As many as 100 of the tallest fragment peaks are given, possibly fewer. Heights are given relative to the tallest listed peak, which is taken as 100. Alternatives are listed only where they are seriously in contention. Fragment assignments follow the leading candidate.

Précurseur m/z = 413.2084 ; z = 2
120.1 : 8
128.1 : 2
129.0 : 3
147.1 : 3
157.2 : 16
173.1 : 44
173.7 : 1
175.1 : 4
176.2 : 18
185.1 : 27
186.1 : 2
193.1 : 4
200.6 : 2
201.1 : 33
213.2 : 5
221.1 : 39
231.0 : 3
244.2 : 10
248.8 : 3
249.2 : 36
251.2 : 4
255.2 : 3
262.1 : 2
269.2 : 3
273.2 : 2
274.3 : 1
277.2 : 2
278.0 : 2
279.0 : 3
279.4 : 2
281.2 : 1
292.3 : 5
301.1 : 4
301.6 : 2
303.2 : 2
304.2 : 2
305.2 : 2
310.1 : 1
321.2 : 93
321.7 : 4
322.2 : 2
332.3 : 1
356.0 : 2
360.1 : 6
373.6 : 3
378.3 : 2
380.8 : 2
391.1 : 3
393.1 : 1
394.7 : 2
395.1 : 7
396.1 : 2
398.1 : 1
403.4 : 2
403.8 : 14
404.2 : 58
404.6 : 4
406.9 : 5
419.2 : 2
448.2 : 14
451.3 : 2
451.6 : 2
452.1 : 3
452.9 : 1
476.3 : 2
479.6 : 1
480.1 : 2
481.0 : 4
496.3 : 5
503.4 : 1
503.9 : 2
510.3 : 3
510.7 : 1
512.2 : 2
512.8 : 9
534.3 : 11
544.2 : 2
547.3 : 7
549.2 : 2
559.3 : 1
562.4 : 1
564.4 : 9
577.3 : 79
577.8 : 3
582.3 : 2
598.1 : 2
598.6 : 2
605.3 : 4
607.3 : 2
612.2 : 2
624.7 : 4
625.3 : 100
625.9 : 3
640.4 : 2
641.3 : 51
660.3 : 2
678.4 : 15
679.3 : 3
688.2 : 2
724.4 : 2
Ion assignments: 147.1 is y1 | 244.2 is y2 | 448.2 is y4 | 577.3 is y5 | 678.4 is y6 | 249.2 is b2 | 378.3 is b3 | 582.3 is b5 | 231.0 is b2-H2O | 360.1 is b3-H2O | 564.4 is b5-H2O | 221.1 is a2 | 404.2 is precursor-H2O 2+
Ranking:
1) FTEGFPK | 99%
Chemical formula: C40H56N8O11
Calculated monoisotopic mass: 824.4069 Da
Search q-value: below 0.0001
Source protein: NAD-dependent epimerase/dehydratase domain-containing protein (AB1Y20_003681, A0AB34J5H8)
Taxon: Prymnesium parvum
Neutral mass: 824.402 Da
Residues the ladder does not order: G4-F5

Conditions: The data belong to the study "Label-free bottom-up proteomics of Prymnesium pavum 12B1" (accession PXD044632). In terms of species, the sample is from Prymnesium parvum. The sample: strain: 12B1; material: lyophilized cell pellet; extract: tryptic peptides (urea/SDS lysate). Proteins were digested with trypsin. These are CID spectra acquired on Orbitrap Fusion. Fragment tolerance: 0.5 m/z.